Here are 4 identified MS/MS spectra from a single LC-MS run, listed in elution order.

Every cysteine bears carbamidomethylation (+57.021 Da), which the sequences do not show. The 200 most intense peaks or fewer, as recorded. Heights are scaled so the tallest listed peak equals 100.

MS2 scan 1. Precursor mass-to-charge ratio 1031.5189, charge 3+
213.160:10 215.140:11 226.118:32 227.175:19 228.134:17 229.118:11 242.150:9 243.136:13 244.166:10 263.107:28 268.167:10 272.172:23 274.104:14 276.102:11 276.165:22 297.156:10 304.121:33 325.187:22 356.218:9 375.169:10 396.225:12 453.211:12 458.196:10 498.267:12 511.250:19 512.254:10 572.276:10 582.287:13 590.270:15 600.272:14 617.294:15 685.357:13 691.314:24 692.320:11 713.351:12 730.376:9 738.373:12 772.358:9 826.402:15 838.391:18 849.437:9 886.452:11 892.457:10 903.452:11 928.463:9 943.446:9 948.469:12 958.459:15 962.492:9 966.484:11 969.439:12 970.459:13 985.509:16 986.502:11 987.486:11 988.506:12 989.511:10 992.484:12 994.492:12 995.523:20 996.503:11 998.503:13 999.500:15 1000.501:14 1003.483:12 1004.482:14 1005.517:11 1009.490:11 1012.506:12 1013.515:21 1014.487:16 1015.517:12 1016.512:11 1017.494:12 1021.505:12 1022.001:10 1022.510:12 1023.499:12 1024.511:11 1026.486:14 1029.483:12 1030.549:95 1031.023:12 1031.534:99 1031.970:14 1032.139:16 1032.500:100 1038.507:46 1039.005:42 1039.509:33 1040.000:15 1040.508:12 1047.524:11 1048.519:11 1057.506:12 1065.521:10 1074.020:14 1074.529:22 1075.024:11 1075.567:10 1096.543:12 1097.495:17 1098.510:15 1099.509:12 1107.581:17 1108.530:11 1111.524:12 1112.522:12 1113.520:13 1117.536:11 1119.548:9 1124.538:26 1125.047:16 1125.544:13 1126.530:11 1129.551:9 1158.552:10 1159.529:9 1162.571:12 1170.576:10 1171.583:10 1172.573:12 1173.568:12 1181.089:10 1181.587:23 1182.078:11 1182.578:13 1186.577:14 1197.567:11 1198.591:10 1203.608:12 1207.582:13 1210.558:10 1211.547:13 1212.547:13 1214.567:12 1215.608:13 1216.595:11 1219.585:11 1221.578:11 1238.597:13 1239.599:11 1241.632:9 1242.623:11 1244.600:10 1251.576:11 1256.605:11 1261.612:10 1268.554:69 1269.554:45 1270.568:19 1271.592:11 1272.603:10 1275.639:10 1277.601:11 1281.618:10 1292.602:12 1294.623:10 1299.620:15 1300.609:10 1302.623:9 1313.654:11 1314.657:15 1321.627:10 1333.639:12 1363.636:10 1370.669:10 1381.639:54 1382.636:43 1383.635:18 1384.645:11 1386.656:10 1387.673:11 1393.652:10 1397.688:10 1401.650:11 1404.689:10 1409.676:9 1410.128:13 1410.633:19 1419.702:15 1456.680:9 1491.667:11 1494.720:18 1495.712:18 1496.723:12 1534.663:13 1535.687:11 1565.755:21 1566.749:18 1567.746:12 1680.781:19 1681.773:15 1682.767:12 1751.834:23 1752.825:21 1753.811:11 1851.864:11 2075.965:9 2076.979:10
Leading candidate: LLEM[Oxidation]NLLTAPQVADAILGNQMFTHYDR via the M+2 peak (0.98)
Theoretical neutral mass: 3089.5314 Da
Fragment annotation: 1268.554 -> y10, 1381.639 -> y11, 1038.507 -> y18++, 1269.554 -> y10 isotope, 1382.636 -> y11 isotope, 1039.005 -> y18++ isotope, 1039.509 -> y18++ 2nd isotope, 1124.538 -> y20++, 691.314 -> y5, 1181.587 -> y21++ isotope, 1751.834 -> y15, 1074.529 -> y19++ isotope, 325.187 -> internal-PQV, 1565.755 -> y13, 1752.825 -> y15 isotope, 511.250 -> internal-PQVAD, 1270.568 -> y10 2nd isotope, 227.175 -> b2, 1680.781 -> y14, 838.391 -> y6, 1494.720 -> y12, 1383.635 -> y11 2nd isotope, 1495.712 -> y12 isotope, 1566.749 -> y13 isotope, 1097.495 -> y8, 1125.047 -> y20++ isotope, 590.270 -> y4, 1681.773 -> y14 isotope, 617.294 -> b5, 600.272 -> b5-NH3, 1074.020 -> y19++, 1211.547 -> y9, 1125.544 -> y20++ 2nd isotope, 1212.547 -> y9 isotope, 582.287 -> internal-PQVADA, 396.225 -> internal-APQV, 453.211 -> y3, 969.439 -> y7, 1682.767 -> y14 2nd isotope, 1029.483 -> y18-H2O++, 713.351 -> b6-NH3, 1496.723 -> y12 2nd isotope, 1567.746 -> y13 2nd isotope, 1172.573 -> y21-NH3++, 692.320 -> y5 isotope, 1075.024 -> y19++ 2nd isotope, 1384.645 -> y11 3rd isotope, 2076.979 -> y18 isotope, 1363.636 -> y11-H2O, 1181.089 -> y21++, 1065.521 -> y19-NH3++, 512.254 -> internal-PQVAD isotope, 375.169 -> internal-M[Oxidation]NL, 297.156 -> internal-APQ, 2075.965 -> y18, 356.218 -> b3, 730.376 -> b6

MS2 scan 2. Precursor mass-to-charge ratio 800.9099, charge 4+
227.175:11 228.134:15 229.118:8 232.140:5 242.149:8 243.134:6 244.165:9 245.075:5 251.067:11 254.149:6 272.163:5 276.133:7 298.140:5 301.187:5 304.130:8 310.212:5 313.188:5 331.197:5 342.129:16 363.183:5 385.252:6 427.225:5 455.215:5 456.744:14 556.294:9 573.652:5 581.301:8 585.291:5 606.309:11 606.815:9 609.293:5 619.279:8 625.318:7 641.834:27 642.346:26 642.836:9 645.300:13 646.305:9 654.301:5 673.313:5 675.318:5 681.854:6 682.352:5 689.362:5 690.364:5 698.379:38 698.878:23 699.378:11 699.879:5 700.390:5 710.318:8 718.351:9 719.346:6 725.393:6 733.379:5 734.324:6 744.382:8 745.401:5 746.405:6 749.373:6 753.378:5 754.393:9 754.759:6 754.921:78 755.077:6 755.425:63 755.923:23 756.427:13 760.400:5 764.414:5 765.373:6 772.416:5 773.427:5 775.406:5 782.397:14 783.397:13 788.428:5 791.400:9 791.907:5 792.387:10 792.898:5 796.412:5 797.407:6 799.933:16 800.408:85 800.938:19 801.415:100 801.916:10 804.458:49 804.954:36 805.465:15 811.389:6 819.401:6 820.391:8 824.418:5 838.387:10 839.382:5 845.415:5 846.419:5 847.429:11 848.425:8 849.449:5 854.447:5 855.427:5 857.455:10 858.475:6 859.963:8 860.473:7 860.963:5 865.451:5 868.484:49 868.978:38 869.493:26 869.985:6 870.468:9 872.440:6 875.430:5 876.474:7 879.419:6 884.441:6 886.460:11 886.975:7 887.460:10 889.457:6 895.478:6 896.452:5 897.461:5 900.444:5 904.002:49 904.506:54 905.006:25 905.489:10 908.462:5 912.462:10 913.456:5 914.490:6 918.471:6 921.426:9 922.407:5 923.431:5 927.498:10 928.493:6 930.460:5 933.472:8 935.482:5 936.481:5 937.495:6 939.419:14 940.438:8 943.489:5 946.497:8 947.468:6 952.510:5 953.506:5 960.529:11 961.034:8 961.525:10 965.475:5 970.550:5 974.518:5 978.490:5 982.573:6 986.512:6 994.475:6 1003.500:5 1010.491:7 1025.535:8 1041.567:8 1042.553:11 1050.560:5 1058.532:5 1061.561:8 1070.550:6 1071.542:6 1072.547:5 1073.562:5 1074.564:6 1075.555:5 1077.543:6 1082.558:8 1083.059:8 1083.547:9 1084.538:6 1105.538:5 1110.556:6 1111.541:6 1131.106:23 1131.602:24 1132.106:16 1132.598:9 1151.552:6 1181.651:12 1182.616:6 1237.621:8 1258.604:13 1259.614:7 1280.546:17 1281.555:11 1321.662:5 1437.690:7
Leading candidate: GAFSTM[Oxidation]VQTPDEIAQVILAALDAERPHFR via the M+1 peak (0.99)
Theoretical neutral mass: 3198.6132 Da
Fragment annotation: 754.921 -> y13++, 755.425 -> y13++ isotope, 904.506 -> y16++ isotope, 868.484 -> y15++, 804.458 -> y14++, 904.002 -> y16++, 698.379 -> y12++, 868.978 -> y15++ isotope, 804.954 -> y14++ isotope, 641.834 -> y11++, 905.006 -> y16++ 2nd isotope, 1131.602 -> y20++ isotope, 698.878 -> y12++ isotope, 755.923 -> y13++ 2nd isotope, 1131.106 -> y20++, 1280.546 -> b12, 1132.106 -> y20++ 2nd isotope, 342.129 -> internal-PDE, 228.134 -> internal-VQ, 456.744 -> y7++, 939.419 -> b9, 756.427 -> y13++ 3rd isotope, 1181.651 -> y21++, 227.175 -> internal-IL, 606.309 -> y10++, 699.378 -> y12++ 2nd isotope, 960.529 -> y17++, 1281.555 -> b12 isotope, 838.387 -> b8, 912.462 -> y7, 1132.598 -> y20++ 3rd isotope, 754.393 -> y20+++, 921.426 -> b9-H2O, 556.294 -> y4, 606.815 -> y10++ isotope, 946.497 -> y25+++, 859.963 -> y15-NH3++, 1082.558 -> y19++, 710.318 -> b7, 961.034 -> y17++ isotope, 1083.059 -> y19++ isotope, 229.118 -> internal-LD, 1010.491 -> y8-NH3, 276.133 -> b3, 746.405 -> y13-NH3++, 243.134 -> internal-EI, 895.478 -> y16-NH3++, 796.412 -> prec-NH3++++, 689.362 -> y12-H2O++, 824.418 -> y6-NH3, 455.215 -> internal-PDEI, 245.075 -> internal-DE, 313.188 -> internal-IAQ, 875.430 -> b9-CH4SO, 922.407 -> b9-NH3, 699.879 -> y12++ 3rd isotope

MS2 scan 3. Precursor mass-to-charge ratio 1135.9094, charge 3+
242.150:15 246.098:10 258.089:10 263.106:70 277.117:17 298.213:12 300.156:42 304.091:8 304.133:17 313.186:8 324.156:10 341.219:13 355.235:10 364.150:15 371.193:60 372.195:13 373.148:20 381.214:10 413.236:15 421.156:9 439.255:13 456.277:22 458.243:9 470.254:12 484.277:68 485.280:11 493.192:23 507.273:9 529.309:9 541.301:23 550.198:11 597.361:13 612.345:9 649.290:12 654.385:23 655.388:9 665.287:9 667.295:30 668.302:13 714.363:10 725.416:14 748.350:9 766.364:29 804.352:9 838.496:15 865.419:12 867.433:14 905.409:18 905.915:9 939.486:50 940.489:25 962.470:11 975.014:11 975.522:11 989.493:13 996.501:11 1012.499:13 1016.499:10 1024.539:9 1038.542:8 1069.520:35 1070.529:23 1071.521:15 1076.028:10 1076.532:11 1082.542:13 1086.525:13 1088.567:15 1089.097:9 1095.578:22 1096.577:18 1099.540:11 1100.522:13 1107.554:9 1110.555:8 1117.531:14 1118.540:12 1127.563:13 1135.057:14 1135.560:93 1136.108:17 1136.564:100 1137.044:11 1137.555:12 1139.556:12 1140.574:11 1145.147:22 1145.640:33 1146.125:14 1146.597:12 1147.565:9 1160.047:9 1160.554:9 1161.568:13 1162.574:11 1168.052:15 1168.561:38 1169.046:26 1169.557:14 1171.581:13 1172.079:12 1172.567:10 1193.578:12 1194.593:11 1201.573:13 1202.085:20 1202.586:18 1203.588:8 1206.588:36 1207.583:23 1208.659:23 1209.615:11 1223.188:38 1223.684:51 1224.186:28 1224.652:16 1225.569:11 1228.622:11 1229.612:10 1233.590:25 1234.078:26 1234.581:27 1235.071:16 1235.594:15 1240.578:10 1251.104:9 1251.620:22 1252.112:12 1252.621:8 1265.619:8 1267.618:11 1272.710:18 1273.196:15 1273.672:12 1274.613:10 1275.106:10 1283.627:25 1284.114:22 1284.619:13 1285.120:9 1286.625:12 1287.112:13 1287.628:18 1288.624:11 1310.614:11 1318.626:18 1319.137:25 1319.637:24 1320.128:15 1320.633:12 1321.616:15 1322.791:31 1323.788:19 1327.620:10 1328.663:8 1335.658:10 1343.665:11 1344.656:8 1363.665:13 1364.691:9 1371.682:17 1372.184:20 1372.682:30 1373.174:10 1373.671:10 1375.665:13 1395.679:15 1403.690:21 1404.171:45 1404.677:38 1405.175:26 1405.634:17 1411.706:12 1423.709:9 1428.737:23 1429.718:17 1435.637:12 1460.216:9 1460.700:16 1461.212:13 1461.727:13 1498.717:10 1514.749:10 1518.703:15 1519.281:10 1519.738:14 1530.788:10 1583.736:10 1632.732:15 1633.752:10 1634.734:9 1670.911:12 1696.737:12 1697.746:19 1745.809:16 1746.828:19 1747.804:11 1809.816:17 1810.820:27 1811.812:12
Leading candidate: ADIALIGLAVMGQNLILNM[Oxidation]NDHGFVVCAFNR via the M+3 peak (0.90); or ADIALIGLAVMGQN[Deamidated]LILNM[Oxidation]NDHGFVVCAFNR via the M+2 peak (0.05)
Theoretical neutral mass: 3401.7047 Da
Fragment annotation (best match): 484.277 -> b5, 371.193 -> b4, 300.156 -> b3, 1168.561 -> y20++ isotope, 1206.588 -> y10, 1069.520 -> y9, 1372.682 -> y25-CH4SO++ 2nd isotope, 667.295 -> y5, 766.364 -> y6, 1810.820 -> y15 isotope, 1233.590 -> y21++, 1319.137 -> y23++ isotope, 1319.637 -> y23++ 2nd isotope, 1070.529 -> y9 isotope, 654.385 -> b7, 1207.583 -> y10 isotope, 1403.690 -> y25++, 1202.085 -> y21-CH4SO++ isotope, 1372.184 -> y25-CH4SO++ isotope, 1697.746 -> y14 isotope, 1318.626 -> y23++, 905.409 -> y15++, 1202.586 -> y21-CH4SO++ 2nd isotope, 1809.816 -> y15, 1371.682 -> y25-CH4SO++, 1745.809 -> y15-CH4SO, 838.496 -> b9, 1321.616 -> y11, 1168.052 -> y20++, 1320.128 -> y23++ 3rd isotope, 1632.732 -> y14-CH4SO, 242.150 -> internal-GLA, 413.236 -> internal-DIAL, 668.302 -> y5 isotope, 1012.499 -> y8, 341.219 -> internal-NLI, 372.195 -> b4 isotope, 1201.573 -> y21-CH4SO++, 597.361 -> b6, 1435.637 -> y12, 1286.625 -> y23-CH4SO++, 1696.737 -> y14, 298.213 -> internal-IAL, 1811.812 -> y15 2nd isotope, 865.419 -> y7, 1139.556 -> y19++, 485.280 -> b5 isotope, 1373.174 -> y25-CH4SO++ 3rd isotope, 1274.613 -> y22-NH3++, 355.235 -> internal-ALIG, 1275.106 -> y22-NH3++ isotope, 507.273 -> y4, 905.915 -> y15++ isotope, 1460.216 -> y26++, 1107.554 -> y19-CH4SO++, 655.388 -> b7 isotope

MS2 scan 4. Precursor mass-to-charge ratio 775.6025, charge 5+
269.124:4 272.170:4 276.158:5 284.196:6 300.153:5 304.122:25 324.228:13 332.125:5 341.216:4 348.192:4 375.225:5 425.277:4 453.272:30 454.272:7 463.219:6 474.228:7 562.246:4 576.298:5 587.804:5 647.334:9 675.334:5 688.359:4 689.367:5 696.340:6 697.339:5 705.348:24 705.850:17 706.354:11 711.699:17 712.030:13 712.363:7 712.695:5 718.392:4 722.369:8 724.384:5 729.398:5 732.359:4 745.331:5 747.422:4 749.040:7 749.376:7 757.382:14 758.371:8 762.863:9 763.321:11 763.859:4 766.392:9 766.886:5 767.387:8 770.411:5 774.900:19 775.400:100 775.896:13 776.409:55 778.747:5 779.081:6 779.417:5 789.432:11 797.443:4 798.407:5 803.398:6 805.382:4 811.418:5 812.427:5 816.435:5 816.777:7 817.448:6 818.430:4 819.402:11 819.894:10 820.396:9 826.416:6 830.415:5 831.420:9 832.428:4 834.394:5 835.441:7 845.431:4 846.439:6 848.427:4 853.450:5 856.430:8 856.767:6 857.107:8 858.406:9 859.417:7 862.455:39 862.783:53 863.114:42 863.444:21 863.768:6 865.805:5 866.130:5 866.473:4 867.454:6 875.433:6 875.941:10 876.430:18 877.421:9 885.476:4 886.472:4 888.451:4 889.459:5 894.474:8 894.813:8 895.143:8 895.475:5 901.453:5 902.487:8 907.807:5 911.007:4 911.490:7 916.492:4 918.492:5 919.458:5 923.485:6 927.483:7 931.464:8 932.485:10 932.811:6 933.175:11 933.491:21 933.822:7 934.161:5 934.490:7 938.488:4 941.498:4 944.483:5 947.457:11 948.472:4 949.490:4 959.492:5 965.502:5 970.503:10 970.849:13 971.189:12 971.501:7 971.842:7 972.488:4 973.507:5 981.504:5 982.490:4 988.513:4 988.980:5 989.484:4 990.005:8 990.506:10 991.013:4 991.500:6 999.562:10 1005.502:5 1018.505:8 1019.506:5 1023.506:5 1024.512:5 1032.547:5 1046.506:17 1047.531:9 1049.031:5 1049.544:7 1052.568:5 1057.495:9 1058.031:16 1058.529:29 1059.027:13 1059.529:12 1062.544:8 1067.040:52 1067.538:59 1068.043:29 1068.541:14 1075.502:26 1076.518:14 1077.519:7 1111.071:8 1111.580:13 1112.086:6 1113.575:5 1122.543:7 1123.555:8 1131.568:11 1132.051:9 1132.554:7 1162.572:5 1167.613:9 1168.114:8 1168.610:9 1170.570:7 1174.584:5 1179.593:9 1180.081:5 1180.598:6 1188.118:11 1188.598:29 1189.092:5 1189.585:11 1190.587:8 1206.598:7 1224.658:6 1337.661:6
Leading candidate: AGSAVDDFIAQLVPLLEPGDIIIDGGNSEYRDSIRR via the M+2 peak (0.90)
Theoretical neutral mass: 3870.9752 Da
Fragment annotation: 1067.538 -> y19++ isotope, 862.783 -> y23+++ isotope, 1067.040 -> y19++, 863.114 -> y23+++ 2nd isotope, 862.455 -> y23+++, 453.272 -> internal-PLLE, 1068.043 -> y19++ 2nd isotope, 1058.529 -> y19-NH3++, 1188.598 -> b12, 1075.502 -> b11, 705.348 -> y12++, 863.444 -> y23+++ 3rd isotope, 711.699 -> y19+++, 705.850 -> y12++ isotope, 1058.031 -> y19-H2O++, 1068.541 -> y19++ 3rd isotope, 712.030 -> y19+++ isotope, 1059.027 -> y19-NH3++ isotope, 324.228 -> internal-PLL, 1059.529 -> y19-NH3++ 2nd isotope, 819.402 -> y14++, 706.354 -> y12++ 2nd isotope, 1131.568 -> y20++, 763.321 -> b8, 947.457 -> b10, 1188.118 -> y21++, 933.175 -> y25+++, 932.485 -> y16++, 990.506 -> y17++ isotope, 875.941 -> y15++, 762.863 -> y13++, 858.406 -> b9-H2O, 1179.593 -> y21-NH3++, 1057.495 -> b11-H2O, 990.005 -> y17++, 1018.505 -> y18++, 454.272 -> internal-PLLE isotope, 859.417 -> b9-H2O isotope, 1170.570 -> b12-H2O, 1122.543 -> y20-H2O++, 712.363 -> y19+++ 2nd isotope, 923.485 -> y16-H2O++, 696.340 -> y12-H2O++, 919.458 -> a10, 712.695 -> y19+++ 3rd isotope, 981.504 -> y17-NH3++, 745.331 -> b8-H2O, 269.124 -> b4-H2O, 991.013 -> y17++ 2nd isotope

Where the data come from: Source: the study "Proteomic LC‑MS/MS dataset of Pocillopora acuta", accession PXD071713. The sample is from Pocillopora acuta. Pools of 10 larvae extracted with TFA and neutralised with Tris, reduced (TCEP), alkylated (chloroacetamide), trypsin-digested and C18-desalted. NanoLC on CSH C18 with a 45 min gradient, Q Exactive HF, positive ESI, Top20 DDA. Recorded for this sample: material: whole larvae (pool of 10); time: stage 4 settler. Enzymatic digestion was performed using trypsin. Tandem mass spectra were obtained on Q Exactive HF by means of HCD fragmentation.